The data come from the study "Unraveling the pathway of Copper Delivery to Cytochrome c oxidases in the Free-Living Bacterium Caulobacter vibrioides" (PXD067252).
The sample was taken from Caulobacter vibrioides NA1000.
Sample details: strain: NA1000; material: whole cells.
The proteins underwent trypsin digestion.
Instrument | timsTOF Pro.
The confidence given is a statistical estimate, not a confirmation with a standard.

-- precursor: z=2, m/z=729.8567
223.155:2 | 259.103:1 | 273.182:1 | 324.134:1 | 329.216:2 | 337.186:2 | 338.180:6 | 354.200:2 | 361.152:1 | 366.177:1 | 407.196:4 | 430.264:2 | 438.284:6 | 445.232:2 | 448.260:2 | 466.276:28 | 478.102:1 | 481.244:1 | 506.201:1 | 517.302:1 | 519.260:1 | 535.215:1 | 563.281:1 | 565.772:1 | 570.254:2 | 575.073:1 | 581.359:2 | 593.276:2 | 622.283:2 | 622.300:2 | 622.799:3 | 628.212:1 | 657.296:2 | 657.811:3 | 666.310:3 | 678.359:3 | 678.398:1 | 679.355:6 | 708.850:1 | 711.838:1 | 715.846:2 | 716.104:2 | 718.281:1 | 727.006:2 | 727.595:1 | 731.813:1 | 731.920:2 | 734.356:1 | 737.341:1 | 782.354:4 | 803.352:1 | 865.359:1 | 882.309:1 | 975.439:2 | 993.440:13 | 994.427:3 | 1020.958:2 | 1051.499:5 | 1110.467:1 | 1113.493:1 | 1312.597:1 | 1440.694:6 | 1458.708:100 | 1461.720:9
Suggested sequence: KSHIPDGPGYMEK, confident, 99%
Modifications: none
Chemical formula: C64H99N17O20S
Theoretical neutral mass: 1457.6973 Da
Explained intensity: 64%
Backbone bonds with an ion: 6 of 12
Taxon: Caulobacter vibrioides
Fragment ions: y3 407.196, y4 570.254, y9 993.440, y11++ 622.300, b4 466.276, b6 678.359, b9++ 445.232, b12 1312.597, y9-H2O 975.439, y12-NH3++ 657.296, b4-H2O 448.260, a4 438.284, precursor 1458.708, internal SHI 338.180, y11++ isotope 622.799